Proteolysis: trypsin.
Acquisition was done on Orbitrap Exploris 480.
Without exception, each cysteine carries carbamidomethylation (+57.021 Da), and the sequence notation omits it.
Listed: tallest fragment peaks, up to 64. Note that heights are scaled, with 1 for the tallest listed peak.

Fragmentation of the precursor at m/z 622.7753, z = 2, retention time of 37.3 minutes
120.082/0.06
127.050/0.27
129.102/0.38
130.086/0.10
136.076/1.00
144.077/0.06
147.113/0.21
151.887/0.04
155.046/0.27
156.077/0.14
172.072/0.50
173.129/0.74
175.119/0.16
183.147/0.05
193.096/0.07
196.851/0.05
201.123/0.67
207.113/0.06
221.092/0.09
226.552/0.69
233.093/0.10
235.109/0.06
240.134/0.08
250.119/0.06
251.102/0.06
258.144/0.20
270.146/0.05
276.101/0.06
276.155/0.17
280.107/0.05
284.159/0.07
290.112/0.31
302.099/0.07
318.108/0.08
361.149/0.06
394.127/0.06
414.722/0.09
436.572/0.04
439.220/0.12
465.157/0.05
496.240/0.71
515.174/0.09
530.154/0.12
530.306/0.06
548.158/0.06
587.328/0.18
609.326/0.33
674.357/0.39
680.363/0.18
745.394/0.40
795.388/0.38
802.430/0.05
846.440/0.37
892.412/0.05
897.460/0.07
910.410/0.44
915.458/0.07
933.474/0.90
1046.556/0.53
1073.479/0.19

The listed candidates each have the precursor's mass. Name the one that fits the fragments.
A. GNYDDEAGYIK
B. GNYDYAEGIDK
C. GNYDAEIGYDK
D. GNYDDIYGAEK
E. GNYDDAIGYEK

E, sequence GNYDDAIGYEK.

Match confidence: secure, 99%
Ion assignments: 129.102 is y1-H2O, 130.086 is y1-NH3, 136.076 is Imm-Y, 144.077 is a2, 147.113 is y1, 155.046 is b2-NH3, 172.072 is b2, 258.144 is y2-H2O, 276.155 is y2, 302.099 is int DDA, 318.108 is b3-NH3, 394.127 is int YDD, 439.220 is y3, 496.240 is y4, 548.158 is b5-NH3, 609.326 is y5, 680.363 is y6, 795.388 is y7, 892.412 is y8-H2O, 910.410 is y8, 1073.479 is y9